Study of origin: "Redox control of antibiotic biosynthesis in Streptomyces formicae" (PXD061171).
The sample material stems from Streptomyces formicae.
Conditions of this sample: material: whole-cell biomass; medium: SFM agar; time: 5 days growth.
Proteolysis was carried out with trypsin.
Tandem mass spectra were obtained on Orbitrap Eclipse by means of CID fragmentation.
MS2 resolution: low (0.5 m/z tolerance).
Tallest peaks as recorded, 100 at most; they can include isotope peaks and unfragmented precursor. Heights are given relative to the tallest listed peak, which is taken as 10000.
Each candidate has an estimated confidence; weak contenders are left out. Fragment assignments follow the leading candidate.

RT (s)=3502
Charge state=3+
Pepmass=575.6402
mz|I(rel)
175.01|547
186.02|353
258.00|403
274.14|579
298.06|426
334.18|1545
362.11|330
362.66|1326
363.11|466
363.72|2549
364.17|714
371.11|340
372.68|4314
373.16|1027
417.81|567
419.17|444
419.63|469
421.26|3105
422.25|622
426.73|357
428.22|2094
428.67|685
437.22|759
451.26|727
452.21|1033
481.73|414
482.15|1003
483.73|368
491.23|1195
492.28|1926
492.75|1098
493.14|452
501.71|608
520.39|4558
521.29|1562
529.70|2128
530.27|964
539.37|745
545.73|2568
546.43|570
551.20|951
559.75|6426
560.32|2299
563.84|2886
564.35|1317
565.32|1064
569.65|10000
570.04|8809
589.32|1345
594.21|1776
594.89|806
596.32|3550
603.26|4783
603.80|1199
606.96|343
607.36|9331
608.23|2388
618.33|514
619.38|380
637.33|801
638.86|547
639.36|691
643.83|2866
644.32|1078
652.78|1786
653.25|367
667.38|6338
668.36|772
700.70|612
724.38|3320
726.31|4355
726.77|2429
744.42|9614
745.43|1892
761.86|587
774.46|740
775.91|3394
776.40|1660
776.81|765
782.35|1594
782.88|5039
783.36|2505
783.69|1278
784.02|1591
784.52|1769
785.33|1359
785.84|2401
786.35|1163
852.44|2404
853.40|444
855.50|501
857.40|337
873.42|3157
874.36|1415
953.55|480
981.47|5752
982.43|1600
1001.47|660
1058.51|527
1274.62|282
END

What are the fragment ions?
175.01 [y1+ +R] | 274.14 [y2+ +V] | 421.26 [y3+ +F] | 520.39 [y4+ +V] | 607.36 [y5+ +S] | 744.42 [y6+ +H] | 372.68 [y6++] | 873.42 [y7+ +E] | 437.22 [y7++] | 1001.47 [y8+ +Q] | 1058.51 [y9+ +G] | 529.70 [y9++] | 637.33 [y12++ +SGA] | 452.21 [b1+ +[TMTpro]-F] | 539.37 [b2+ +S] | 596.32 [b3+ +G] | 667.38 [b4+ +A] | 724.38 [b5+ +G] | 852.44 [b6+ +Q] | 426.73 [b6++] | 981.47 [b7+ +E] | 491.23 [b7++] | 559.75 [b8++ +H] | 603.26 [b9++ +S] | 652.78 [b10++ +V] | 726.31 [b11++ +F] | 775.91 [b12++ +V] | 589.32 [y5-H2O+] | 363.72 [y6-H2O++] | 428.22 [y7-H2O++] | 492.28 [y8-H2O++] | 417.81 [b6-H2O++] | 643.83 [b10-H2O++] | 639.36 [a4+] | 594.21 [y11++ or b9-H2O++] | 569.65 [parent-H2O+++] | 422.25 [y3+ isotope] | 608.23 [y5+ isotope] | 668.36 [b4+ isotope] | 745.43 [y6+ isotope] | 853.40 [b6+ isotope] | 874.36 [y7+ isotope] | 982.43 [b7+ isotope]

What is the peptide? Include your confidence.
{"[TMTpro]-FSGAGQEHSVFVR": "confident"}